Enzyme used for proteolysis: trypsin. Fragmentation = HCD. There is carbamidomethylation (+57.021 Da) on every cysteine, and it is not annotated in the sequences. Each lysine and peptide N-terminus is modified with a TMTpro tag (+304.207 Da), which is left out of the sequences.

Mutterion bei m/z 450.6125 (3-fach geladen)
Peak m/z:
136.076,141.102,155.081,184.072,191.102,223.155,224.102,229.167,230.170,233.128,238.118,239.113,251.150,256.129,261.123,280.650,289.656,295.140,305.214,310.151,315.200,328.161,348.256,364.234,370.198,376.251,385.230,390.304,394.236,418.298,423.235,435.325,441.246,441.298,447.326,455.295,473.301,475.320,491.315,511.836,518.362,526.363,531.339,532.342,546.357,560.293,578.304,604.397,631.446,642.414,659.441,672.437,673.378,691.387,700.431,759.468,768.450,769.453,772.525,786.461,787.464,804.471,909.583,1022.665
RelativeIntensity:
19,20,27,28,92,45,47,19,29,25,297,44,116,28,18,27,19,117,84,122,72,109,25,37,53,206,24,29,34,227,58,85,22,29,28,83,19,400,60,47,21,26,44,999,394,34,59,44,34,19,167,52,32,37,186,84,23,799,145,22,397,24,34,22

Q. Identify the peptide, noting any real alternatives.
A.
- LQILHIHTA: 99%

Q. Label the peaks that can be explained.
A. y2 (191.10), y5-H2O^2+ (280.65), y5^2+ (289.66), tag ion (305.21), y3-H2O (310.15), y3 (328.16), internal-ILH (364.23), a1 (390.30), b1 (418.30), y4-H2O (423.24), y4 (441.25), b5^2+ (455.30), b6^2+ (511.84), a2 (518.36), b2 (546.36), y5-H2O (560.29), y5 (578.30), a3 (631.45), b3-NH3 (642.41), b3 (659.44), y6-H2O (673.38), y6 (691.39), b4 (772.53), y7-H2O (786.46), y7 (804.47), b5 (909.58), b6 (1022.67)

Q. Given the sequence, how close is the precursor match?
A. The m/z calculates to 450.6123, so the error is +0.4 ppm.

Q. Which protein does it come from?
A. Vesicle-fusing ATPase (Nsf, P46460), residues 404 to 412.

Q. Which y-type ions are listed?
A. y2, y3, y4, y5, y6 and y7.